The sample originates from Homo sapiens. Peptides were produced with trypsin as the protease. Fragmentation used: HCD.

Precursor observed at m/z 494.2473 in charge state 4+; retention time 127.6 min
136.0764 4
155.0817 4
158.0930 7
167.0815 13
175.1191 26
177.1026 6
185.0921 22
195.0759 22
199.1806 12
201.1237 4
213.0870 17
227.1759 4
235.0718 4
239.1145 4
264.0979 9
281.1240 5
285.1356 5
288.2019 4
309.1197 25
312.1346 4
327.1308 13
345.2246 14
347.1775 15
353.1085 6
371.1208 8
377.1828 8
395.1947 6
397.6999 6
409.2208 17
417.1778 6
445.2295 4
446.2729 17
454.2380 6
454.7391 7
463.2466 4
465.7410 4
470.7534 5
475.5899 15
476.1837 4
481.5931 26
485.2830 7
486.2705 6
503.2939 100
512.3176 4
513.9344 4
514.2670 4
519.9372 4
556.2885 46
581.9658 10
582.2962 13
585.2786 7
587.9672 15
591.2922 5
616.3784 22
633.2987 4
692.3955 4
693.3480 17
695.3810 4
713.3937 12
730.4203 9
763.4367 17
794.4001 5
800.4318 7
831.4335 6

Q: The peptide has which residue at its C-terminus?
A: It is arginine (R).

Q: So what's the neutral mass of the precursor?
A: Multiplying (m/z − 1.00728) by 4 gives a neutral mass of 1972.960 Da.

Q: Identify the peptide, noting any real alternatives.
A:
* DPGFDLRLEHTHFFSR - very high, 99%

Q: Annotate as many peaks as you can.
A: {"y1-NH3": 158.09, "y1": 175.12, "a2": 185.09, "b2-H2O": 195.08, "b2": 213.09, "y5++": 347.18, "y6++": 397.70, "y3": 409.22, "b4": 417.18, "y11+++": 481.59, "internal LRLE": 512.32, "y12+++": 519.94, "y4": 556.29, "y14+++": 587.97, "y5": 693.35, "y6": 794.40}

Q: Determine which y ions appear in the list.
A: y1, y3, y4, y5, y6, y11, y12 and y14.

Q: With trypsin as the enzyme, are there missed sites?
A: Missed after R7; count 1.